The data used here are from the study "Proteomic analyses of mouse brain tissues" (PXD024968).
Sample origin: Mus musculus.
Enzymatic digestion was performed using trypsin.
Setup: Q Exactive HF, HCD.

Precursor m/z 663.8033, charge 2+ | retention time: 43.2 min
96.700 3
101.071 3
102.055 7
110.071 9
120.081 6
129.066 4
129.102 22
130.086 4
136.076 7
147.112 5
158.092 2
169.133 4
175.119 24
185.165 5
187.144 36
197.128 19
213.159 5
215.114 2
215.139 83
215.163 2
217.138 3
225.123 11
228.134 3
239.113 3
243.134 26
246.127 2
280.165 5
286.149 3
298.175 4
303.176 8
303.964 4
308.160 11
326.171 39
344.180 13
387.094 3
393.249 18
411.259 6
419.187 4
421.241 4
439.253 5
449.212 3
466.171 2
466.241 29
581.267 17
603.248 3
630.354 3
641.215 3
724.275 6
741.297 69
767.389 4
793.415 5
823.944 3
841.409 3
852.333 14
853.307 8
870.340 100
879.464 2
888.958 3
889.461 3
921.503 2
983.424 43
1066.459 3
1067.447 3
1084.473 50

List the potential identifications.
ELTLEC[Carbamidomethyl]DYQR, firm

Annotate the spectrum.
immonium Q (101.071), a1 (102.055), immonium Y (136.076), y1-NH3 (158.092), y1 (175.119), a2 (215.139), b2-H2O (225.123), b2 (243.134), y2-NH3 (286.149), y2 (303.176), b3-H2O (326.171), b3 (344.180), b4-H2O (439.253), y3-NH3 (449.212), y3 (466.241), y4 (581.267), y5-NH3 (724.275), y5 (741.297), y6-H2O (852.333), y6-NH3 (853.307), y6 (870.340), y7 (983.424), y8-H2O (1066.459), y8-NH3 (1067.447), y8 (1084.473)

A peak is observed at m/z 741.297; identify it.
m/z 741.297 = y5; the last 5 residues (CDYQR), charge 1+.

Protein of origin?
Atypical kinase COQ8A, mitochondrial (Coq8a, Q60936), residues 398 to 407.

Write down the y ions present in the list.
y1, y2, y3, y4, y5, y6, y7 and y8.

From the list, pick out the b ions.
b2 and b3.